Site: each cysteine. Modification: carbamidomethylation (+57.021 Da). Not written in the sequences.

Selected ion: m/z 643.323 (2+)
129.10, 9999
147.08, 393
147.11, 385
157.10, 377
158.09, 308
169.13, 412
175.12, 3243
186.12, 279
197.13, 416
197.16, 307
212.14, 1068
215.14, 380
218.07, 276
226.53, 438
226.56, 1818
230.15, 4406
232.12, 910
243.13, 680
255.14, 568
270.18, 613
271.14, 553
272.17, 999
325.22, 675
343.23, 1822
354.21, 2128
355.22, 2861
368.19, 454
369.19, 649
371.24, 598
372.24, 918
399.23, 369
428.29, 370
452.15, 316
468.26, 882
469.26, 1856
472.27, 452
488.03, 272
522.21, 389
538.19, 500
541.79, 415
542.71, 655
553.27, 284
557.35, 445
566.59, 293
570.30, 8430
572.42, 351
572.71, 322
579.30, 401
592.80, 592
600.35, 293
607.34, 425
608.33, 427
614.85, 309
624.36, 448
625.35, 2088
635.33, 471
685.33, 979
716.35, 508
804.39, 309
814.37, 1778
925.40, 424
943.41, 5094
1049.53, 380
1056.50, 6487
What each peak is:
| m/z | ion |
|---|---|
| 158.09 | y1-NH3 |
| 175.12 | y1 |
| 212.14 | b2-H2O |
| 215.14 | internal IE-CO |
| 230.15 | b2 |
| 243.13 | internal IE |
| 255.14 | y2-NH3 |
| 272.17 | y2 |
| 325.22 | b3-H2O |
| 343.23 | b3 |
| 472.27 | b4 |
| 553.27 | y5-NH3 |
| 570.30 | y5 |
| 592.80 | y10++ |
| 685.33 | y6 |
| 716.35 | b6 |
| 814.37 | y7 |
| 925.40 | y8-H2O |
| 943.41 | y8 |
| 1056.50 | y9 |
Interpretation: TKIEEDPSNPR, secure
Share of listed intensity explained: 51% | Backbone bonds with an ion: 8 of 10 | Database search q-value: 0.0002 | Protein match: Response regulator with CheY-like receiver domain and winged-helix DNA-binding domain (Ferpe_0080, H9U9P9) | Location: 210-220 | Taxon: Fervidobacterium pennivorans | Order taken from the database: P7-N9

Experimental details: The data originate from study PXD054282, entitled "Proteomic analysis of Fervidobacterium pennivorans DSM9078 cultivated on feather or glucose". Organism: Fervidobacterium pennivorans DSM 9078. Experimental condition: strain: DSM 9078; genome: CP003260. Digest: trypsin. Data acquired on Orbitrap Exploris 480.